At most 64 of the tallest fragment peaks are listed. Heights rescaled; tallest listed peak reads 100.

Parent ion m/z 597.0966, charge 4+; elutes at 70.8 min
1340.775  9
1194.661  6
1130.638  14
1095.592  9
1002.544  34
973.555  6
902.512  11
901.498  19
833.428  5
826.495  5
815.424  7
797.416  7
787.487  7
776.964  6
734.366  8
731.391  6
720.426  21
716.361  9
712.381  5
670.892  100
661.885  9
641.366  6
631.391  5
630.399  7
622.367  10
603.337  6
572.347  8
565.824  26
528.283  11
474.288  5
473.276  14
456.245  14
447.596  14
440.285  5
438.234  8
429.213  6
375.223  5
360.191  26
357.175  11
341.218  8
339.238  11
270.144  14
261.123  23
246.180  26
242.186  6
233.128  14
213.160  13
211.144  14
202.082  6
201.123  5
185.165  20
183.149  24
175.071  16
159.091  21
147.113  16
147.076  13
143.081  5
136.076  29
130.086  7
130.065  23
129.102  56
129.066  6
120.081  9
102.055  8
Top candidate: SSLSVPYVIVPLKTGLQEVEVK
How sure: confident
Modifications: none
Mass error: +0.3 ppm
Organism: Homo sapiens
Neutral mass: 2384.357 Da
Order not fixed by the main ion series: L3-Y7, G15-L16
Explained peaks:
670.892 y12++
129.102 y1-H2O
1002.544 y9
136.076 Y immonium
360.191 internal VPY
565.824 y10++
246.180 y2
183.149 internal PL-CO
261.123 internal PY
720.426 y13++
185.165 internal VI-CO
901.498 y8
175.071 b2
147.113 y1
473.276 internal PYVI
456.245 b5-H2O
211.144 internal PL
233.128 internal PY-CO
447.596 y12+++
1130.638 y10
270.144 b3-H2O
147.076 a2
213.160 internal VI
339.238 internal PLK
357.175 b4-H2O
622.367 y11++
1340.775 y12
661.885 y12-H2O++
716.361 b7-H2O
102.055 E immonium
572.347 internal PYVIV
734.366 b7
130.086 y1-NH3
815.424 b8-H2O
242.186 internal LK
776.964 y14++
603.337 y5
731.391 y6
826.495 y15++
474.288 y4
375.223 y3
201.123 internal SL
440.285 internal PLKT

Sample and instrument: Taxon: Homo sapiens. Proteolytic enzyme: trypsin. Precursors were fragmented using HCD.